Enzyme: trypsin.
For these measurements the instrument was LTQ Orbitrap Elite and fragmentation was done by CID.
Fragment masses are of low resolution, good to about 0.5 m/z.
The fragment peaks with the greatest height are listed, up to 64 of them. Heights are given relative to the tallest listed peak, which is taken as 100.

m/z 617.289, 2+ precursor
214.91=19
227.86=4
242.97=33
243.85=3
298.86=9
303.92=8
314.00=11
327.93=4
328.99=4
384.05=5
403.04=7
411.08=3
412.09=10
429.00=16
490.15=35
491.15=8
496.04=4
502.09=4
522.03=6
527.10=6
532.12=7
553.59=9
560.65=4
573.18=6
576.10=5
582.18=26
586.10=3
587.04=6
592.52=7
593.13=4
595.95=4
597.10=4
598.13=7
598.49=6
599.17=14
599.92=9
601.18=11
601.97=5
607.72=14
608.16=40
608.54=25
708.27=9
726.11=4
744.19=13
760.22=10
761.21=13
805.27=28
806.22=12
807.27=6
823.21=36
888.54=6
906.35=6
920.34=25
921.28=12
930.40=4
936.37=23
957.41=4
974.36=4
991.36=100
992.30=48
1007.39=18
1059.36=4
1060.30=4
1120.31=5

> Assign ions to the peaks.
y2 303.92, y4 490.15, y6 805.27, y7 920.34, y8 991.36, y9 1120.31, y9²⁺ 560.65, b2 242.97, b3 314.00, b4 429.00, b6 744.19, b8 930.40, b9 1059.36, y5-H2O 601.18, y8-NH3 974.36, b4-H2O 411.08, b4-NH3 412.09, b5-H2O 597.10, b6-H2O 726.11, a2 214.91, p-H2O²⁺ 608.16, y4 13C 491.15, y6 13C 806.22, y7 13C 921.28, y8 13C 992.30

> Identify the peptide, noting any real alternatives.
LEADWESVER
ID confidence: 99%

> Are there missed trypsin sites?
No missed sites.

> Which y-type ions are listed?
y2, y4, y6, y7, y8 and y9.